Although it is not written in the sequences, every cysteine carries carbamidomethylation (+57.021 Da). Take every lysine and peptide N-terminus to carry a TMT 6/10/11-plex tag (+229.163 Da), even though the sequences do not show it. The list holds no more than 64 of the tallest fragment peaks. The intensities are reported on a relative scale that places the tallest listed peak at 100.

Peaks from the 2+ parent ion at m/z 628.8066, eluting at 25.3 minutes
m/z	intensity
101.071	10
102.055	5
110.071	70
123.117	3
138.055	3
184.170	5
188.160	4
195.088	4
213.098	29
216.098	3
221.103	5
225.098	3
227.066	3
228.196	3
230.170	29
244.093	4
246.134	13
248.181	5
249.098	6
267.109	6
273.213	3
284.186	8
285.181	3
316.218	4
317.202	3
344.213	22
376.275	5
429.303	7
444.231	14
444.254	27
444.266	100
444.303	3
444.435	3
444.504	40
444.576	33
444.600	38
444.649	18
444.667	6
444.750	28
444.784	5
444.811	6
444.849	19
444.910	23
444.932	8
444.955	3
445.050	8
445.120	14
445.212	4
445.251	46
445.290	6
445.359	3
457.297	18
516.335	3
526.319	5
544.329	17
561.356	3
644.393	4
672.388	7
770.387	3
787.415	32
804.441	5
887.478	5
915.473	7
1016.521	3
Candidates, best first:
  NLSQDQEHG: firm
Elemental formula: C48[13C]4H82N15[15N]O20
Calculated monoisotopic mass: 1255.5996 Da
Precursor error: -0.7 ppm
Intensity explained: 34%
Cleavages seen: 7 of 8
Protein's organism: Homo sapiens
Observed mass: 1255.599 Da
Specificity: one end was not made by the enzyme
Residues the ladder does not order: H8-G9
Peak annotations:
y2 213.098
b1 344.213
b2 457.297
b3 544.329
b4 672.388
b5 787.415
b6 915.473
y2-H2O 195.088
b3-H2O 526.319
b5-NH3 770.387
a1 316.218
a2 429.303
a3 516.335
a4 644.393
a6 887.478
Q immonium 101.071
E immonium 102.055
H immonium 110.071
whole tag 230.170

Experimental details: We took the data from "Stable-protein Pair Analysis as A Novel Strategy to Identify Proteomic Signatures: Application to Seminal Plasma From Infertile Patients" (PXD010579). The sample derives from Homo sapiens. The sample: material: seminal plasma. Digestion protease: trypsin. Acquisition: HCD on LTQ Orbitrap Velos.